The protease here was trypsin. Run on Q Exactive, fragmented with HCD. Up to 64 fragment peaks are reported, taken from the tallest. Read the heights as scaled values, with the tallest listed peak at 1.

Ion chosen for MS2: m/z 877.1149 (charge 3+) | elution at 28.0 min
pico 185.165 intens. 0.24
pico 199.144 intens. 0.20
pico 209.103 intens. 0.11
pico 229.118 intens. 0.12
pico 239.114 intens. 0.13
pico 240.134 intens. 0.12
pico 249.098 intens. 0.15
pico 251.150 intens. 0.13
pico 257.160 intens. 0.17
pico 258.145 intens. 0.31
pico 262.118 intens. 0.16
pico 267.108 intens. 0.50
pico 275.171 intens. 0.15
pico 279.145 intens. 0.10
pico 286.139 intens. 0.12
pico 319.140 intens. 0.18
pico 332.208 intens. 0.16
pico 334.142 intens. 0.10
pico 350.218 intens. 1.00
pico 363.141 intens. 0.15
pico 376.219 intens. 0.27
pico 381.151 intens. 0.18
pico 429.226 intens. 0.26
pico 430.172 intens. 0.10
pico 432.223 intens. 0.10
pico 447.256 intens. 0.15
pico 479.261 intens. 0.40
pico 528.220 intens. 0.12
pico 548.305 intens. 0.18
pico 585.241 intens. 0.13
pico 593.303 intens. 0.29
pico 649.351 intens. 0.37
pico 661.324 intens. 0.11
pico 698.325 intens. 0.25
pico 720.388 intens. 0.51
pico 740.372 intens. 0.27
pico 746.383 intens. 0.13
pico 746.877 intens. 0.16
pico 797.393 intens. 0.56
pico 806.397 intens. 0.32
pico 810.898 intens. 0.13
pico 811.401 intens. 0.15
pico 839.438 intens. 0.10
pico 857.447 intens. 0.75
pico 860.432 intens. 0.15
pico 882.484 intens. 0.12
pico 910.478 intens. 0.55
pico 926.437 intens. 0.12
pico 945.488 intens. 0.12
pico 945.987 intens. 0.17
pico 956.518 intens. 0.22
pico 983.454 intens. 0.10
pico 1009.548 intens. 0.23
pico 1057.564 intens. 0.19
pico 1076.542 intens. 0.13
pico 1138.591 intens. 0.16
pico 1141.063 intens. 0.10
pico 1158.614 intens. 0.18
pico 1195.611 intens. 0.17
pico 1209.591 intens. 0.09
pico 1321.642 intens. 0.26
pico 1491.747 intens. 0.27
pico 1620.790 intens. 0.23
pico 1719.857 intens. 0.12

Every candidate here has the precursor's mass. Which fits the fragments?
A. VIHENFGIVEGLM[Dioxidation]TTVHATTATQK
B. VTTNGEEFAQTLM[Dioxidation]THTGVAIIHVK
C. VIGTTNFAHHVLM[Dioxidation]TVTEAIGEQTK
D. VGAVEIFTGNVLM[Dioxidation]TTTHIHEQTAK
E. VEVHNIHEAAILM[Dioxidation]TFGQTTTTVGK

Option A: VIHENFGIVEGLM[Dioxidation]TTVHATTATQK. Number of matched b and y ions: 30 for A, 0 for B, 1 for C, 1 for D and 1 for E.

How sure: 0.90
Fragment matches: 275.171 (y2), 376.219 (y3), 447.256 (y4), 548.305 (y5), 649.351 (y6), 720.388 (y7), 857.447 (y8), 429.226 (y8^2), 956.518 (y9), 1057.564 (y10), 1158.614 (y11), 1321.642 (y12), 661.324 (y12^2), 1491.747 (y14), 746.383 (y14^2), 1620.790 (y15), 810.898 (y15^2), 1719.857 (y16), 860.432 (y16^2), 945.488 (y18^2), 806.397 (y22^3), 350.218 (b3), 479.261 (b4), 240.134 (b4^2), 593.303 (b5), 740.372 (b6), 797.393 (b7), 910.478 (b8), 1009.548 (b9), 1138.591 (b10), 1195.611 (b11), 257.160 (y2-18), 258.145 (y2-17), 839.438 (y8-18), 332.208 (b3-18), 185.165 (a2), 882.484 (a8), 209.103 (int. HA), 229.118 (int. VE), 239.114 (int. HE-28), 249.098 (int. HE-18), 251.150 (int. IH), 262.118 (int. NF), 267.108 (int. HE), 286.139 (int. VEG), 319.140 (int. NFG), 334.142 (int. GLM[Dioxidation]), 363.141 (int. HEN-18), 381.151 (int. HEN), 432.223 (int. NFGI), 528.220 (int. HENF), 811.401 (y15^2 13C), 945.987 (y18^2 13C)